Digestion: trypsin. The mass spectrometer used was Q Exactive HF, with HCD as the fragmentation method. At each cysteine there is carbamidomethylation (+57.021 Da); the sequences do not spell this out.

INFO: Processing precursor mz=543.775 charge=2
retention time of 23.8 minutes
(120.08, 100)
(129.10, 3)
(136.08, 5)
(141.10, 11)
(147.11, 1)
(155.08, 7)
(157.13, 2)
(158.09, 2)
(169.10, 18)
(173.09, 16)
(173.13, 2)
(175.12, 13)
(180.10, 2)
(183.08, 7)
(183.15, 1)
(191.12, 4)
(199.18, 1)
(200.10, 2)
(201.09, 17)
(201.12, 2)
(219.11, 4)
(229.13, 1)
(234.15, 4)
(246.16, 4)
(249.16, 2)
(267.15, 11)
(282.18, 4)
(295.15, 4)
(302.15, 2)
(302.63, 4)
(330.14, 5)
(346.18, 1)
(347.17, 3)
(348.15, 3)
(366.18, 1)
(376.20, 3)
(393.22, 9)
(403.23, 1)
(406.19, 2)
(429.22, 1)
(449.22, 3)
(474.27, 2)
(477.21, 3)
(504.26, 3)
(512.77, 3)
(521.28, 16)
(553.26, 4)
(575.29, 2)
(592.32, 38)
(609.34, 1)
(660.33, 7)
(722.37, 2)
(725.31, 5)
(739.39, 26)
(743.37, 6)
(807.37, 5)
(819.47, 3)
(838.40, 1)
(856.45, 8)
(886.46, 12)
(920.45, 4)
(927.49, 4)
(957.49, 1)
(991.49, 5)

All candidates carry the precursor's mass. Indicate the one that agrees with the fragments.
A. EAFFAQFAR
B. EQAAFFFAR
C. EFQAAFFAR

Answer: A (EAFFAQFAR). The number of matched b and y ions is 10 for A, 4 for B and 4 for C.

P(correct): 99%
Fragment matches:
- 175.12: y1
- 246.16: y2
- 393.22: y3
- 521.28: y4
- 592.32: y5
- 739.39: y6
- 886.46: y7
- 957.49: y8
- 201.09: b2
- 348.15: b3
- 158.09: y1-NH3
- 229.13: y2-NH3
- 376.20: y3-NH3
- 504.26: y4-NH3
- 575.29: y5-NH3
- 722.37: y6-NH3
- 183.08: b2-H2O
- 330.14: b3-H2O
- 477.21: b4-H2O
- 173.09: a2
- 191.12: int AF-CO
- 200.10: int AQ
- 219.11: int AF
- 267.15: int FF-CO
- 295.15: int FF
- 347.17: int FAQ
- 366.18: int AFF
- 120.08: imm. F